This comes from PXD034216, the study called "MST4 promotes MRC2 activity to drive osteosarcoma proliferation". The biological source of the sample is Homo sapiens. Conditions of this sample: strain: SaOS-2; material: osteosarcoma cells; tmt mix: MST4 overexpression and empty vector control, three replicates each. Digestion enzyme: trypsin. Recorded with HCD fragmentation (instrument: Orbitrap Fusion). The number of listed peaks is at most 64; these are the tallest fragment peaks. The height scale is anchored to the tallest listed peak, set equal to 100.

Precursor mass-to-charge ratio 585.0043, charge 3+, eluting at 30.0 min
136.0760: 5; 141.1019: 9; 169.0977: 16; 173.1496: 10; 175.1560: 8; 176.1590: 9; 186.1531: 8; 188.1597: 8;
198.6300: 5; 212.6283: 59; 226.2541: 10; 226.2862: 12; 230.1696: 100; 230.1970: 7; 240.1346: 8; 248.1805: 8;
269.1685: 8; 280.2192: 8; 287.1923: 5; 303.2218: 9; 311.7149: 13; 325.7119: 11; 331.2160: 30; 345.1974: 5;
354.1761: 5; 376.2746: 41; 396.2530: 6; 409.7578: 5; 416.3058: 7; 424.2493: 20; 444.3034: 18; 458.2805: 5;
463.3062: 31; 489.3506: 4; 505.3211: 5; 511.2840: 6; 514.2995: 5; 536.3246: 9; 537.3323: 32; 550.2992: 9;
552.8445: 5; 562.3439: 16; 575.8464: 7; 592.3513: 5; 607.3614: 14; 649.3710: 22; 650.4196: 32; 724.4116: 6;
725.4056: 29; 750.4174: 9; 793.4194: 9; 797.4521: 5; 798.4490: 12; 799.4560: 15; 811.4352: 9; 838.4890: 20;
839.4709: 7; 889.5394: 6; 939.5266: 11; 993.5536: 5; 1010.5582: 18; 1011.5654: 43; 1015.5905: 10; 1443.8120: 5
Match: [+229.1629]-H[+57.0215]LIPAANTGESK[+229.1629]
How sure: very likely, 90%
Molecular formula: C71[13C]8H131N19[15N]2O23; Precursor mass error: -1.4 ppm; Share of listed intensity explained: 44%; Cleavages seen: 10 of 11; Species: Homo sapiens; Observed mass: 1751.991 Da; Residues whose order the peaks leave open: P4-A5
Peaks accounted for:
136.0760: 5 <unknown>; 141.1019: 9 <unknown>; 169.0977: 16 <unknown>; 173.1496: 10 <unknown>; 175.1560: 8 <unknown>; 176.1590: 9 <unknown>; 186.1531: 8 <unknown>; 188.1597: 8 <unknown>;
198.6300: 5 <unknown>; 212.6283: 59 <b1²⁺>; 226.2541: 10 <unknown>; 226.2862: 12 <unknown>; 230.1696: 100 <whole tag>; 230.1970: 7 <unknown>; 240.1346: 8 <int PAA>; 248.1805: 8 <unknown>;
269.1685: 8 <b2²⁺>; 280.2192: 8 <unknown>; 287.1923: 5 <unknown>; 303.2218: 9 <unknown>; 311.7149: 13 <unknown>; 325.7119: 11 <b3²⁺>; 331.2160: 30 <unknown>; 345.1974: 5 <unknown>;
354.1761: 5 <int PAAN>; 376.2746: 41 <y1>; 396.2530: 6 <a1>; 409.7578: 5 <b5²⁺>; 416.3058: 7 <unknown>; 424.2493: 20 <b1>; 444.3034: 18 <unknown>; 458.2805: 5 <unknown>;
463.3062: 31 <y2>; 489.3506: 4 <unknown>; 505.3211: 5 <unknown>; 511.2840: 6 <unknown>; 514.2995: 5 <unknown>; 536.3246: 9 <unknown>; 537.3323: 32 <b2>; 550.2992: 9 <unknown>;
552.8445: 5 <unknown>; 562.3439: 16 <unknown>; 575.8464: 7 <unknown>; 592.3513: 5 <y3>; 607.3614: 14 <unknown>; 649.3710: 22 <y4>; 650.4196: 32 <b3>; 724.4116: 6 <unknown>;
725.4056: 29 <unknown>; 750.4174: 9 <y5>; 793.4194: 9 <unknown>; 797.4521: 5 <unknown>; 798.4490: 12 <unknown>; 799.4560: 15 <unknown>; 811.4352: 9 <unknown>; 838.4890: 20 <unknown>;
839.4709: 7 <unknown>; 889.5394: 6 <b6>; 939.5266: 11 <unknown>; 993.5536: 5 <unknown>; 1010.5582: 18 <unknown>; 1011.5654: 43 <unknown>; 1015.5905: 10 <unknown>; 1443.8120: 5 <unknown>